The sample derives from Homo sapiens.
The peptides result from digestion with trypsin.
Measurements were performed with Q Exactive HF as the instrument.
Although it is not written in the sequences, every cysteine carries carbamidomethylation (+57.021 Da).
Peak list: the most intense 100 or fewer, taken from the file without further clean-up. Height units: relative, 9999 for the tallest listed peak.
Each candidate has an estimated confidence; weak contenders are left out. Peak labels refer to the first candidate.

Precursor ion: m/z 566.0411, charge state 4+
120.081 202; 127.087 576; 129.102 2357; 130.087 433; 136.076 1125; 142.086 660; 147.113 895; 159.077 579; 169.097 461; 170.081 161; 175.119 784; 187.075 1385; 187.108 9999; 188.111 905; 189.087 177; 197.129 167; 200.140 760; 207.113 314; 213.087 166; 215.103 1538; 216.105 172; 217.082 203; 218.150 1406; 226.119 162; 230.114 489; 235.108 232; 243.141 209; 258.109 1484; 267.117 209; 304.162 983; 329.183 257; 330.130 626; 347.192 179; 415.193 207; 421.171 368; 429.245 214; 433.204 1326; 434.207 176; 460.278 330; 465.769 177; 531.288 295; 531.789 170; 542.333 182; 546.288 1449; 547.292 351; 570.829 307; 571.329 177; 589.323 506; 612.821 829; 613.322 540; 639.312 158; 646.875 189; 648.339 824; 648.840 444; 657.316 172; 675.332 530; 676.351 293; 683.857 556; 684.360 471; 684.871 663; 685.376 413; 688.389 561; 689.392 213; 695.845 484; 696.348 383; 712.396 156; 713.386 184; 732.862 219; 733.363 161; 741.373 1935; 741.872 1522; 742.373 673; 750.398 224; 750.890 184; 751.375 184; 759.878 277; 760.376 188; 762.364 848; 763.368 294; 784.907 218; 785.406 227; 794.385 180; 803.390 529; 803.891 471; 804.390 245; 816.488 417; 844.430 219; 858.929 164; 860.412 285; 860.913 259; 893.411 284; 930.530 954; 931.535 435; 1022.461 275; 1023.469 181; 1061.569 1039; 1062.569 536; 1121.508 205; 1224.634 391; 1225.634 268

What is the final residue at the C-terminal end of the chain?
Residue: arginine (R).

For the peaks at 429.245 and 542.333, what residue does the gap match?
Measured gap 113.088 versus residue mass 113.084: a match to leucine or isoleucine (L/I).

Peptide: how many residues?
Number of residues: 19.

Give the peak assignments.
y1 (175.119); b2 (200.140); y2 (304.162); internal-SQL (329.183); y3-H2O (415.193); b4 (429.245); y3 (433.204); y3 isotope (434.207); b5 (542.333); y4 (546.288); y4 isotope (547.292); b10^2 (570.829); b10^2 isotope (571.329); y5-H2O (657.316); y5 (675.332); b12^2 (684.871); b12^2 isotope (685.376); y11^2 (695.845); y11^2 isotope (696.348); b13^2 (750.398); y12^2 (759.878); y12^2 isotope (760.376); y6 (762.364); y6 isotope (763.368); b14-H2O^2 (784.907); b14-H2O^2 isotope (785.406); y13-H2O^2 (794.385); y13^2 (803.390); y13^2 isotope (803.891); y13^2 2nd isotope (804.390); y14^2 (860.412); y14^2 isotope (860.913); y7 (893.411); y9 (1121.508)

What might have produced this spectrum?
AKTQINSQLRPMMSELEER
Estimated confidence: secure, 99%
Other possibilities: n/a

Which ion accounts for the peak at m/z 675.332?
At m/z 675.332 the ion is y5, which denotes the last 5 residues (ELEER), charge 1+.

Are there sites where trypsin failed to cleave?
The count is 1, after K2.